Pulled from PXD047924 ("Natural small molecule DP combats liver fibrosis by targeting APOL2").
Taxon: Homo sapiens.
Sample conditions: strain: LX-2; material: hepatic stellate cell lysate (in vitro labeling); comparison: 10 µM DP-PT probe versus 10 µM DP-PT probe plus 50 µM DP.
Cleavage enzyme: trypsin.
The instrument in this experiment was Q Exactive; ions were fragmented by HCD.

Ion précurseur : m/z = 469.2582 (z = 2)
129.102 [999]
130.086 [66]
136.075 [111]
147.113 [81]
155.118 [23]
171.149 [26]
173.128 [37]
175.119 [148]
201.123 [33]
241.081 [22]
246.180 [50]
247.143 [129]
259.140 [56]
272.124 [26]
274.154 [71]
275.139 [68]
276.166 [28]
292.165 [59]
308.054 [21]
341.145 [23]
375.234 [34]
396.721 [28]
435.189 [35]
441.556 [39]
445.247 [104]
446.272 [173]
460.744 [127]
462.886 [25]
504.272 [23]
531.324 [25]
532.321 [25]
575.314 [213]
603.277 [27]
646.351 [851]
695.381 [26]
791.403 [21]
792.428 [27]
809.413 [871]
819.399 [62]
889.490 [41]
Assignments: [(175.119, "y1"), (276.166, "y2"), (375.234, "y3"), (446.272, "y4"), (575.314, "y5"), (646.351, "y6"), (809.413, "y7"), (292.165, "b2"), (259.140, "y2-NH3"), (791.403, "y7-H2O"), (274.154, "b2-H2O"), (275.139, "b2-NH3"), (460.744, "precursor-NH3 2+"), (173.128, "int. VT-CO"), (201.123, "int. VT"), (272.124, "int. AEA"), (435.189, "int. YAEA"), (136.075, "immonium Y")]
Interpretation: KYAEAVTR, near certain, 99%
Modified residues: none | Calculated mass: 936.5029 Da | Mass error: -1.1 ppm | Matched intensity: 61% | Source protein: Phosphoglycerate kinase 1 (PGK1, P00558) | Neutral mass: 936.502 Da